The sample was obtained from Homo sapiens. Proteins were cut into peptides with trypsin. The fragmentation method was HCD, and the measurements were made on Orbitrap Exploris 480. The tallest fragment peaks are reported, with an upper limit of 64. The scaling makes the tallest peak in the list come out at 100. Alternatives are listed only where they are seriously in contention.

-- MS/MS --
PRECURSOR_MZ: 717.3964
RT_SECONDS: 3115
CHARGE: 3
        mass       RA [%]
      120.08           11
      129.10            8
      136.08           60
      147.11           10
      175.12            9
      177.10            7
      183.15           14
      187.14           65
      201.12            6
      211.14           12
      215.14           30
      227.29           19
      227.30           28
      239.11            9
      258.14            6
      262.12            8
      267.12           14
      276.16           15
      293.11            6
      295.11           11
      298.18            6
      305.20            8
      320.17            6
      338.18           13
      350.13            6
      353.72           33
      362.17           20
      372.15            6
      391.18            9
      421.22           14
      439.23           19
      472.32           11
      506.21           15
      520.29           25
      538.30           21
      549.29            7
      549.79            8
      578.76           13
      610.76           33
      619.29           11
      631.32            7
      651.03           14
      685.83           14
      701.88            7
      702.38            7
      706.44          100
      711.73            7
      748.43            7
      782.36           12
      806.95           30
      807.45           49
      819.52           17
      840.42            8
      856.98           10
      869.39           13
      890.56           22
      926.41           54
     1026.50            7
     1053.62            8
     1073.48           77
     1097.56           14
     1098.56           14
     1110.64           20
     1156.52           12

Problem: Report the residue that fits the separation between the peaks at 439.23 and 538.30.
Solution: Gap: 99.07 | Match: valine (V) | Residue mass: 99.07

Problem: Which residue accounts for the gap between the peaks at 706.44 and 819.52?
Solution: It works out to 113.08, which fits leucine or isoleucine (L/I) (residue mass 113.08).

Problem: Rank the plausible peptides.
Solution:
#1 VTHTVPIYEGYALPHAILR: 99%

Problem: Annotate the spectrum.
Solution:
mz,ion
706.44,y6
136.08,Y immonium
807.45,y14^2+i
353.72,y6^2
806.95,y14^2
520.29,b5-18
890.56,y8
538.30,b5
1110.64,y10
439.23,b4
819.52,y7
1098.56,b10+i
421.22,b4-18
1097.56,b10
338.18,b3
472.32,y4
175.12,y1
305.20,y5^2
1053.62,y9
549.79,b10^2+i
549.29,b10^2
702.38,y12^2+i
711.73,p-17^3
748.43,b7
701.88,y12^2
298.18,internal-TVP
350.13,internal-YEG
320.17,b3-18
201.12,b2

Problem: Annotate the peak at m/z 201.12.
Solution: m/z 201.12 is assigned as b2, that is, the first 2 residues (VT), charge 1+.

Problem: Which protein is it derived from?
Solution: Actin, cytoplasmic 2 (ACTG1, P63261), residues 159 to 177 (not unique: other genes encoding it, 1).

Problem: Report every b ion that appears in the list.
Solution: b2, b3, b4, b5, b7 and b10.